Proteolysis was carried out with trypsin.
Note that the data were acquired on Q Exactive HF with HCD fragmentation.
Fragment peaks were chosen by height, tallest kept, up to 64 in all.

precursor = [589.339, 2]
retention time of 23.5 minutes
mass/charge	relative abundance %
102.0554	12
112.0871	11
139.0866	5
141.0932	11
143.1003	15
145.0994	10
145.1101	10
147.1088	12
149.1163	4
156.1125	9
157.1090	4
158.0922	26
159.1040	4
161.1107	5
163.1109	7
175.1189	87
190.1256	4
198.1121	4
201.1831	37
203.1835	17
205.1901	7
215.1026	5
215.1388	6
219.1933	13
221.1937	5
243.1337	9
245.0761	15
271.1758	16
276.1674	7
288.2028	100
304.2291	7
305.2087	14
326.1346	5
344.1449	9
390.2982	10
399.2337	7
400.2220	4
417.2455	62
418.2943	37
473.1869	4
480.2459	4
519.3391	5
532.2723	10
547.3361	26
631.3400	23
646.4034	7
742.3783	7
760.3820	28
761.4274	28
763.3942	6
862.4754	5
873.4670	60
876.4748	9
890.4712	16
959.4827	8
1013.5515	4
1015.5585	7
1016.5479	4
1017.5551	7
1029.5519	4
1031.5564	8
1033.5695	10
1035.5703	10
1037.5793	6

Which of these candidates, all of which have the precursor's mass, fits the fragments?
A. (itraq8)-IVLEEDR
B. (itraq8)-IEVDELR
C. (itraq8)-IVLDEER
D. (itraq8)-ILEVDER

B, peptide (itraq8)-IEVDELR.

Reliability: near certain
What each peak is: 175.1189 y1, 288.2028 y2, 417.2455 y3, 532.2723 y4, 631.3400 y5, 760.3820 y6, 418.2943 b1, 547.3361 b2, 646.4034 b3, 761.4274 b4, 890.4712 b5, 157.1090 y1-H2O, 158.0922 y1-NH3, 271.1758 y2-NH3, 399.2337 y3-H2O, 400.2220 y3-NH3, 742.3783 y6-H2O, 390.2982 a1, 519.3391 a2, 862.4754 a5, 215.1026 int. VD, 215.1388 int. EL-CO, 243.1337 int. EL, 245.0761 int. DE, 326.1346 int. EVD-H2O, 344.1449 int. EVD, 473.1869 int. EVDE, 102.0554 immonium E, 112.0871 immonium R-NH3